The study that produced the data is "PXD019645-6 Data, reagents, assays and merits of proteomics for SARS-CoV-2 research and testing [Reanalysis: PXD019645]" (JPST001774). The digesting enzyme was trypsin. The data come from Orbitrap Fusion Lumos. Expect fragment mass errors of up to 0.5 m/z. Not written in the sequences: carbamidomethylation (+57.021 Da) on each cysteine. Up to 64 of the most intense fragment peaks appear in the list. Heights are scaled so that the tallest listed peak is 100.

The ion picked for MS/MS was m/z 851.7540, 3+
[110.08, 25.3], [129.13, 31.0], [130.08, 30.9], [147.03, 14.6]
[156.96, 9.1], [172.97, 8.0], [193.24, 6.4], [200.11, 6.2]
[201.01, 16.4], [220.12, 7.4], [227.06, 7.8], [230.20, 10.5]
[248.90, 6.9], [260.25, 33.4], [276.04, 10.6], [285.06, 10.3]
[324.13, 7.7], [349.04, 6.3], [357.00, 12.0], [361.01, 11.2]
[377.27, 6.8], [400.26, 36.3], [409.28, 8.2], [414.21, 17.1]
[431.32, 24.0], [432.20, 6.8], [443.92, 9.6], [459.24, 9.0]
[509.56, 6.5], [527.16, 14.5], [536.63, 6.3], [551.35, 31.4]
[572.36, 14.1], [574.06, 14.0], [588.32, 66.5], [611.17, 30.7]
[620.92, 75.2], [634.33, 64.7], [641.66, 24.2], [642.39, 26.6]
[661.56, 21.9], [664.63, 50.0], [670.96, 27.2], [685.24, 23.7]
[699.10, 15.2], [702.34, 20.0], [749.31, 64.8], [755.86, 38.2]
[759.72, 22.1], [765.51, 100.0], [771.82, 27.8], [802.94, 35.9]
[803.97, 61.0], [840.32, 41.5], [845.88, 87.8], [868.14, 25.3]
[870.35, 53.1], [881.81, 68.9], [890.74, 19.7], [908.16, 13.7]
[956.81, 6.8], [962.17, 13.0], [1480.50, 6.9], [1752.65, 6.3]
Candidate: RQDLEVEVRDEQHQCSLGNLK (99%)
Modified residues: only the fixed ones | Chemical formula: C104H173N35O38S | Monoisotopic mass: 2552.2401 Da | Mass error: +0.0 ppm | Matched intensity: 52% | Neutral mass: 2552.240 Da | Order taken from the database: R1-Q2, L4-E5, V6-E7, V8-D10, H13-Q14, G18-N19
Labelled peaks:
* 147.03 = y1
* 260.25 = y2
* 431.32 = y4
* 956.81 = y16²⁺
* 285.06 = b2
* 400.26 = b3
* 201.01 = b3²⁺
* 642.39 = b5
* 870.35 = b7
* 620.92 = b10²⁺
* 685.24 = b11²⁺
* 749.31 = b12²⁺
* 881.81 = b14²⁺
* 588.32 = b14³⁺
* 962.17 = b15²⁺
* 641.66 = b15³⁺
* 670.96 = b16³⁺
* 765.51 = b19³⁺
* 129.13 = a1 or y1-H2O
* 845.88 = precursor-H2O³⁺
* 110.08 = immonium H
* 432.20 = y4 13C